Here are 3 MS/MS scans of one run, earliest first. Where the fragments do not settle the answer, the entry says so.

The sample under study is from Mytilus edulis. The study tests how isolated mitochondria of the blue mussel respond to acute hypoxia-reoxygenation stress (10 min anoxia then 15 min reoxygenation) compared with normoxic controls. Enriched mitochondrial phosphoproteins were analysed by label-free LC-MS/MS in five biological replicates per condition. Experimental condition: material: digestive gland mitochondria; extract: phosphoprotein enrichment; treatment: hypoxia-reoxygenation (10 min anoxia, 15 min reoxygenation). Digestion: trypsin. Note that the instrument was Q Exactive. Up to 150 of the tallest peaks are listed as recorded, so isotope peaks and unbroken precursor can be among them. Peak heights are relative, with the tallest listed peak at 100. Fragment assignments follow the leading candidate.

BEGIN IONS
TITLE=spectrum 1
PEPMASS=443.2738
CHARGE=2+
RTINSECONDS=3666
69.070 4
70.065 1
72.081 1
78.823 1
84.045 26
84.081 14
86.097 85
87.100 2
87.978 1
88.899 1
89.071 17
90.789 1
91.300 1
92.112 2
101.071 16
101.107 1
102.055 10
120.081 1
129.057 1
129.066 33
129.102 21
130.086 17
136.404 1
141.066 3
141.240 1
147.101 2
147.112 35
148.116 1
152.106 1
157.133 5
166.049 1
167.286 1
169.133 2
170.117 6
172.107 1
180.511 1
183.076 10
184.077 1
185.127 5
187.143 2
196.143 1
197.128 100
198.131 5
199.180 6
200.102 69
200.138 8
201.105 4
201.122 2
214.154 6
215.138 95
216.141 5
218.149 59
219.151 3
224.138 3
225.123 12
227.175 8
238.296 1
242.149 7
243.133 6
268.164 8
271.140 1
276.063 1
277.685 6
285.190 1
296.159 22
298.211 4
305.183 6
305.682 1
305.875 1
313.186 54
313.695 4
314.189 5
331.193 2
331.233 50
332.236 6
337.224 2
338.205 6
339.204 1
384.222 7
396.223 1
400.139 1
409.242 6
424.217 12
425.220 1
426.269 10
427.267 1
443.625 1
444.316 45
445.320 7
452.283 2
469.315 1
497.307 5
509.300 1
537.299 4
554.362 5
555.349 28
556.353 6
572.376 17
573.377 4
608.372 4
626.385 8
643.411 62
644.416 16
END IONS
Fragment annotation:
y1 +K	147.11
y2 +A	218.15
y3 +L	331.23
y5 +QI	572.38
y6 +A	643.41
b2 +EI	243.13
y1-H2O	129.10
y1-NH3	130.09
y2-H2O	200.14
y2-NH3	201.12
y5-NH3	555.35
y6-NH3	626.39
y6-NH3++	313.70
b2-H2O	225.12
b3-H2O	296.16
b4-H2O	424.22
b5-H2O	537.30
a1	102.06
a2	215.14
internal IA-CO	157.13
internal AQ-CO	172.11
internal IA	185.13
internal IL-CO	199.18
internal AQ	200.10
internal QI-CO	214.15
internal IL	227.18
internal QI	242.15
internal ILA	298.21
internal IAQ	313.19
internal IAQI	426.27
imm. E-H2O	84.05
imm. K-NH3	84.08
imm. L/I	86.10
imm. Q	101.07
imm. K	101.11
imm. L/I isotope	87.10
y1 isotope	148.12
internal AQ isotope	201.11
a2 isotope	216.14
y2 isotope	219.15
internal IAQ isotope	314.19
y3 isotope	332.24
b4-H2O isotope	425.22
y5-NH3 isotope	556.35
y5 isotope	573.38
y6 isotope	644.42
Proposed peptides:
1) EIAQILAK, favoured, 80%

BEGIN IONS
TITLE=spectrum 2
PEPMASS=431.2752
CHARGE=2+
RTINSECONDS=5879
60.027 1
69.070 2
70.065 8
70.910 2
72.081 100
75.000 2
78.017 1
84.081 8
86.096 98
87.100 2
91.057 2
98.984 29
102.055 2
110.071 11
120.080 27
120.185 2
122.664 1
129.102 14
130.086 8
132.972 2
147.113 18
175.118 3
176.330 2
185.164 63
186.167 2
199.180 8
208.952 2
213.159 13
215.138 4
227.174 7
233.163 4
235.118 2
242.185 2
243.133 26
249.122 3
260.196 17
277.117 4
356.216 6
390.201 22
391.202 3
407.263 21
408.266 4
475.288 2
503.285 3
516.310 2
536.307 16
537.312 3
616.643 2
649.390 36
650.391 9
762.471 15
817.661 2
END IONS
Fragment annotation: nothing assigned
Proposed peptides: none found

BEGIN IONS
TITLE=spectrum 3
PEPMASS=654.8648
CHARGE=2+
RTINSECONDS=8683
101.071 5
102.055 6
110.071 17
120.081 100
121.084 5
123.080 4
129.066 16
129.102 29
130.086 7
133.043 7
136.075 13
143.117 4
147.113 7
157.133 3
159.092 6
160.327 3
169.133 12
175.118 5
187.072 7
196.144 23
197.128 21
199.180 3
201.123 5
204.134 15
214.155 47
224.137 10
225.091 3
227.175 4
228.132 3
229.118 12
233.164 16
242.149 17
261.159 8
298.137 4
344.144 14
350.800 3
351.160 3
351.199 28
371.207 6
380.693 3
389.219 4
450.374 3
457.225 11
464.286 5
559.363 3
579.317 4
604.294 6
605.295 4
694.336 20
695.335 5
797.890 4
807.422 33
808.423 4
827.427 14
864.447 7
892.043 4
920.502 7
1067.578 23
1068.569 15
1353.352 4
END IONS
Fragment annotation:
y1 +K	147.11
y2 +G	204.13
y3 +F	351.20
y4 +I	464.29
y5 +D	579.32
y6 +D	694.34
y7 +I	807.42
y8 +I	920.50
y9 +F	1067.58
b2 +QI	242.15
b3 +F	389.22
y1-H2O	129.10
y1-NH3	130.09
b2-H2O	224.14
b3-H2O	371.21
b7-H2O	827.43
a1	101.07
a2	214.16
internal II-CO	199.18
internal ID-CO	201.12
internal II	227.18
internal ID	229.12
internal IF-CO	233.16
internal IF	261.16
internal IDD	344.14
internal IIDD	457.23
imm. F	120.08
imm. F isotope	121.08
y6 isotope	695.34
y7 isotope	808.42
Proposed peptides:
1) QIFIIDDIFGK, probable, 95%
Chemical formula: C63H97N13O17
Precursor mass error: +1.9 ppm